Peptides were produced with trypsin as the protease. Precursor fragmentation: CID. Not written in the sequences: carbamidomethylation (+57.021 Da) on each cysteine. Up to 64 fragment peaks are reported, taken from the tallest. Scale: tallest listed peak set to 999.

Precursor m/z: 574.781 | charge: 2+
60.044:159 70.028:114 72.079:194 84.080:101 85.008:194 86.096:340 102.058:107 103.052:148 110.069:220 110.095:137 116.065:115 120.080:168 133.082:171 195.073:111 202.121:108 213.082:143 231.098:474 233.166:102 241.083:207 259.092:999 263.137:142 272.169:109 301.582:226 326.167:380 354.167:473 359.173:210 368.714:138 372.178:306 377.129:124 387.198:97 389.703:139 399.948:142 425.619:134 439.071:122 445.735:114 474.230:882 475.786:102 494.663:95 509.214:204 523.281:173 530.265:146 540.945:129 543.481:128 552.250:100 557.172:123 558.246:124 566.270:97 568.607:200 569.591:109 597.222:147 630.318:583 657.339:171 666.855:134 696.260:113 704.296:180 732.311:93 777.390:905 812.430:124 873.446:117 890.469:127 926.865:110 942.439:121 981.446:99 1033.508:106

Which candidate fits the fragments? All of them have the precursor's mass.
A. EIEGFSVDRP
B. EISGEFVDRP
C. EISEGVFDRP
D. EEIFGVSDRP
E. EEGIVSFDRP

D - EEIFGVSDRP.

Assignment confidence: 99%
Fragment ions: 259.092 -> b2+; 777.390 -> y7+; 474.230 -> y4+; 630.318 -> y6+; 231.098 -> a2+; 354.167 -> b3-H2O+; 86.096 -> L/I immonium; 372.178 -> b3+; 241.083 -> b2-H2O+; 72.079 -> V immonium; 120.080 -> F immonium; 60.044 -> S immonium; 890.469 -> y8+; 558.246 -> b5-H2O+; 873.446 -> y8-NH3+; 445.735 -> y8++; 272.169 -> y2+; 1033.508 -> b9+; 387.198 -> y3+; 566.270 -> parent-NH3++